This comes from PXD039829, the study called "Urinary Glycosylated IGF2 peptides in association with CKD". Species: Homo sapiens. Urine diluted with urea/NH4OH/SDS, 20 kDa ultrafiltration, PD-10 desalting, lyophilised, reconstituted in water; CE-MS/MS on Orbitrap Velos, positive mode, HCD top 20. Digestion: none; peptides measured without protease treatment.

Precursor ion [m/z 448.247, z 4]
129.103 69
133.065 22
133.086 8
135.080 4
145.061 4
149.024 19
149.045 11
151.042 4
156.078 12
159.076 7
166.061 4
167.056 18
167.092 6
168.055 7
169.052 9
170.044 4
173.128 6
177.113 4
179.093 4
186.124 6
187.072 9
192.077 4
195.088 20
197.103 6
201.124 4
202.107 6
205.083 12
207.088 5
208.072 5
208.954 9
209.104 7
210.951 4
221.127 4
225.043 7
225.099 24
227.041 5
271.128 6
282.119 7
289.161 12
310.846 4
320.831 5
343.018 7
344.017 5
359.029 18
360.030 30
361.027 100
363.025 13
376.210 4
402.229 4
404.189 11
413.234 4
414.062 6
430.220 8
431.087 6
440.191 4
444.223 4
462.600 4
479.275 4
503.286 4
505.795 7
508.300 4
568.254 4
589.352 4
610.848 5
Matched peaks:
ion	m/z
y2+ +DA	205.08
y5+ +KVA	503.29
y8++ +HGK	413.23
y10++ +KG	505.80
b2+ +LS	201.12
y2-H2O+	187.07
y12-NH3++	610.85
a2+	173.13
Candidates:
- LSHGSAQVKGHGKKVADA: high
Formula: C76H128N26O24; Intensity explained: 8%; Backbone bonds with an ion: 5 of 17; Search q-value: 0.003; From protein: Hemoglobin subunit alpha (HBA1, P69905); Position in protein: 49-66; Observed mass: 1788.959 Da